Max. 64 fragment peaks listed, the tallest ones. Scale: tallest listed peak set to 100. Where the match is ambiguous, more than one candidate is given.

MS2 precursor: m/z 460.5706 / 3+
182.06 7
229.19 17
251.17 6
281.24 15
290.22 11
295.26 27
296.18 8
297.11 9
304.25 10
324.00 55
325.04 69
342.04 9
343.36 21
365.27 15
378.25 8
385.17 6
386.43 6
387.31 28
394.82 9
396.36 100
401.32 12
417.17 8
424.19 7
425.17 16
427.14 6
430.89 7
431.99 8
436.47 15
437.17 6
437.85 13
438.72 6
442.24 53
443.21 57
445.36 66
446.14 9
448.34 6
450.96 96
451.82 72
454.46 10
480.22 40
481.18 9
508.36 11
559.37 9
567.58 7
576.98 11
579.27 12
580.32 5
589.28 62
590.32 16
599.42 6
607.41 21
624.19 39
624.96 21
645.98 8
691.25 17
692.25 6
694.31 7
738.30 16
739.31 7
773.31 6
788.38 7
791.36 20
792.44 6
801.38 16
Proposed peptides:
  DFRVAPDVDFKA | 99%
PTMs: none
Formula: C63H94N16O19
Calculated monoisotopic mass: 1378.6881 Da
Intensity explained: 37%
Bonds covered: 8 of 11
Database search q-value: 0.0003
Protein: Aminoacylase-1 (ACY1, Q03154)
Protein positions: 274-285
Species: Homo sapiens
Peptide ends: one end was not made by the enzyme
Residues whose order the peaks leave open: D1-F2, R3-V4, F10-K11
Peak identities:
365.27,y(3)
480.22,y(4)
579.27,y(5)
290.22,y(5)(2+)
694.31,y(6)
791.36,y(7)
396.36,y(7)(2+)
431.99,y(8)(2+)
559.37,y(10)(2+)
589.28,b(5)
295.26,b(5)(2+)
801.38,b(7)
401.32,b(7)(2+)
450.96,b(8)(2+)
508.36,b(9)(2+)
645.98,b(11)(2+)
580.32,y(5)+i
590.32,b(5)+i
792.44,y(7)+i

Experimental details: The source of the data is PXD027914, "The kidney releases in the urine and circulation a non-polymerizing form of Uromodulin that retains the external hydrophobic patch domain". Biological source: Homo sapiens. Sample conditions: method: Orbitrap Fusion Lumos, chymotrypsin digest, CID. Digested with chymotrypsin. Ion dissociation was performed by CID. Fragment masses are of low resolution, good to about 0.5 m/z.